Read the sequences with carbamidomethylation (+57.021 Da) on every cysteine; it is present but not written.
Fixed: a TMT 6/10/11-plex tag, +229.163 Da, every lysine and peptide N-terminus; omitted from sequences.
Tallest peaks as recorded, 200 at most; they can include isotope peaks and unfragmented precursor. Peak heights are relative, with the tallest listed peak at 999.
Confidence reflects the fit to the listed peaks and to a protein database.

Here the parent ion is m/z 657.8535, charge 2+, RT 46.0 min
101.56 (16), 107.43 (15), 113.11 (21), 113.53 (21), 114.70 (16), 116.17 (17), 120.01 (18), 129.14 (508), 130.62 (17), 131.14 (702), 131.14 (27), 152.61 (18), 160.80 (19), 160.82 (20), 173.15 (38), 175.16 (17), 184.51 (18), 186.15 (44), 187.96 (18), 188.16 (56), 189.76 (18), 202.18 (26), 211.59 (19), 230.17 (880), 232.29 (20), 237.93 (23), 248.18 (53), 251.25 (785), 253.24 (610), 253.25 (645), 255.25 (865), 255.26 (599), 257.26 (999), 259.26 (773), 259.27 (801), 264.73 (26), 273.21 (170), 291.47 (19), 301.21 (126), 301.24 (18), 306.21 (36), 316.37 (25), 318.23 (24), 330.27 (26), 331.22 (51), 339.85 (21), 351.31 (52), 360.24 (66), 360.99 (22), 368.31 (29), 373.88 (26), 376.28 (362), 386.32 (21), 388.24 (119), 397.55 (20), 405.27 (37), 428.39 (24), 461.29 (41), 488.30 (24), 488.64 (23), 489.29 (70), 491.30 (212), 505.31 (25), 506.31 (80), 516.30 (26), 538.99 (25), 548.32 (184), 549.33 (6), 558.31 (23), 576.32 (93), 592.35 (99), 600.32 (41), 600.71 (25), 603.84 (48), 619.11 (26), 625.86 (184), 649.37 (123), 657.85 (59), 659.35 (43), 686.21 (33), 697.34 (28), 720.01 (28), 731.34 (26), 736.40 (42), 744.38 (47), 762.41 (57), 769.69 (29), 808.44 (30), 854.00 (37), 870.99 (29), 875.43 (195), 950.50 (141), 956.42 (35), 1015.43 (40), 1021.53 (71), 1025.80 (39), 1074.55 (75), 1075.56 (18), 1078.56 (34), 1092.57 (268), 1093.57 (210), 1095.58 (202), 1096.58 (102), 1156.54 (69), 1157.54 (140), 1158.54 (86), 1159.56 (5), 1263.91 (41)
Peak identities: y1 +K = 376.28, y2 +D = 491.30, y3 +T = 592.35, b1 +A = 301.21, b2 +S = 388.24, b3 +T = 489.29, b4 +S = 576.32, y5-CH4SO = 762.41, y7-CH4SO = 950.50, b4-H2O = 558.31, b7-CH4SO = 875.43, a1 = 273.21, a2 = 360.24, a3 = 461.29, a4 = 548.32, p-CH4SO^2+ = 625.86, p^2+ = 657.85, cleaved tag = 230.17, tag reporter = 129.14, tag reporter = 131.14, tag reporter = 131.14, a4 M+1 = 549.33
Putative peptide: ASTSM(+15.99)TDK [high]
Modified residues: oxidation on M5
Chemical formula: C48[13C]8H97N11[15N]2O20S
Monoisotopic mass: 1313.6903 Da
Cleavages seen: 7 of 7
Protein: protein-tyrosine-phosphatase (MGAL_10B063198, A0A8B6H169)
Protein positions: 723-730
Organism: Mytilus galloprovincialis

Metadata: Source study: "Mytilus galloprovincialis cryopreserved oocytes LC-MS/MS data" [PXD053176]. Sample from Mytilus galloprovincialis. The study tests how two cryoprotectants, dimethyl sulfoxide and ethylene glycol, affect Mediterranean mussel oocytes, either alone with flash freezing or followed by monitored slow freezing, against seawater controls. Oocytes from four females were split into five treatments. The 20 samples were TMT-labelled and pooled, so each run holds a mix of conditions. The sample: material: oocytes; multiplexed conditions: seawater control, DMSO 1.5 M, ethylene glycol 1.5 M, each cryoprotectant with flash freezing or monitored slow freezing; fraction: 4. The peptides come from proteins digested with trypsin. Measurements were performed with LTQ Orbitrap Elite as the instrument.